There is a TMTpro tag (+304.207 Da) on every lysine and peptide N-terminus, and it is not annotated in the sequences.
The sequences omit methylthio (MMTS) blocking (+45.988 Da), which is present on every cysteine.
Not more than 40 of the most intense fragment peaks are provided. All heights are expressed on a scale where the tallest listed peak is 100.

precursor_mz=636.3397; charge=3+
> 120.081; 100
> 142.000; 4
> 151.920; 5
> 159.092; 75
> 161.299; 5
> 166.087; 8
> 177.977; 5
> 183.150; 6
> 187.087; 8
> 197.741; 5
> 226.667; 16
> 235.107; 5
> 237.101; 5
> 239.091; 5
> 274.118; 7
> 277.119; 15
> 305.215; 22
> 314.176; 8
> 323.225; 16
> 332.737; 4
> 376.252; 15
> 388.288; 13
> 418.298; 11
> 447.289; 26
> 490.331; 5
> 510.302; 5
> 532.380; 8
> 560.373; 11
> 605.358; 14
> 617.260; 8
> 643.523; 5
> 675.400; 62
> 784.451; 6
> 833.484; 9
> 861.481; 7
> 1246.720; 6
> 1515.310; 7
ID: AAIDWFDGKEF (near certain, 99%)
Monoisotopic mass: 1906.0122 Da
Mass error: -7.8 ppm
Explained intensity: 71%
Bonds covered: 7 of 10
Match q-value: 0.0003
Precursor neutral mass: 1905.997 Da
Specificity: one end was not made by the enzyme
Residues whose order the peaks leave open: F6-D7, G8-E10
Fragment annotation:
166.087  y1
784.451  y4
376.252  b1
447.289  b2
560.373  b3
675.400  b4
861.481  b5
277.119  y2-H2O
532.380  a3
833.484  a5
490.331  internal GK
605.358  internal DGK
120.081  Imm-F
159.092  Imm-W
305.215  intact tag

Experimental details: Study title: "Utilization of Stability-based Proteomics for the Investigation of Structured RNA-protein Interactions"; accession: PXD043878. The sample analysed here came from Homo sapiens. Sample conditions: strain: LNCaP; material: nuclear lysate. Cleaved with trypsin. The measurements used Orbitrap Exploris 480 as the mass spectrometer and HCD for fragmentation.